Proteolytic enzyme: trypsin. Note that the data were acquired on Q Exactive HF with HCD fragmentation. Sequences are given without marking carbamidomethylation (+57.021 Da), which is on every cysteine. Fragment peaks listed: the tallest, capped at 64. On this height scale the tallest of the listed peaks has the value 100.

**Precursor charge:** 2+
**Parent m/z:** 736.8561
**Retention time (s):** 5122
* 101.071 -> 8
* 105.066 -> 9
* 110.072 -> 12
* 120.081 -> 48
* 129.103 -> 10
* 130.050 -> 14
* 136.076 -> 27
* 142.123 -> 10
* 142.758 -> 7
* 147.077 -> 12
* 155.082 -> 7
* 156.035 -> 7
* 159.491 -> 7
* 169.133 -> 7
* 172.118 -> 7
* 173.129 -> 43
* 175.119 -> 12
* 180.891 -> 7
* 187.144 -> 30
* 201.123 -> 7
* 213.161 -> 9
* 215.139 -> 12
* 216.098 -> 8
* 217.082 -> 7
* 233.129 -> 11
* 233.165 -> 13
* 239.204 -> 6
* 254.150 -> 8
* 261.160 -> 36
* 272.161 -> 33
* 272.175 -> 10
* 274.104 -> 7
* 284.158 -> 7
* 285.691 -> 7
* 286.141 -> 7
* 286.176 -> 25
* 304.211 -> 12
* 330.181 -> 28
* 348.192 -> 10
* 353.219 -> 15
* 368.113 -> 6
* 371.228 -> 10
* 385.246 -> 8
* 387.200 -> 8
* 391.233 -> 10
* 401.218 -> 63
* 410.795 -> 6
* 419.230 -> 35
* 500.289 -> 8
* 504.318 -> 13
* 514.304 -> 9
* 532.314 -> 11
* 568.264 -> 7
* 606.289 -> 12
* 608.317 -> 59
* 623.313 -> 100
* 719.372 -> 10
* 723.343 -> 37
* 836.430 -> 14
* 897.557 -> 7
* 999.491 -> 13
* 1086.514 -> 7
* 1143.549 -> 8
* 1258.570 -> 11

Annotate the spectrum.
y6: 608.317
F immonium: 120.081
y7: 723.343
a2: 187.144
Y immonium: 136.076
y8: 836.430
y9: 999.491
b2: 215.139
y1: 175.119
y12: 1258.570
int GTG: 216.098
y11: 1143.549
int LDG: 286.141
y10: 1086.514
int TDG: 274.104

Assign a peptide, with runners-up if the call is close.
LTDGSYLDGTGFAR
Estimated confidence: 99%

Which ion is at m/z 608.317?
The signal at m/z 608.317 is annotated y6: the last 6 residues (GTGFAR), charge 1+.

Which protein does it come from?
Laminin subunit alpha-5 (LAMA5, O15230), residues 2940 to 2953.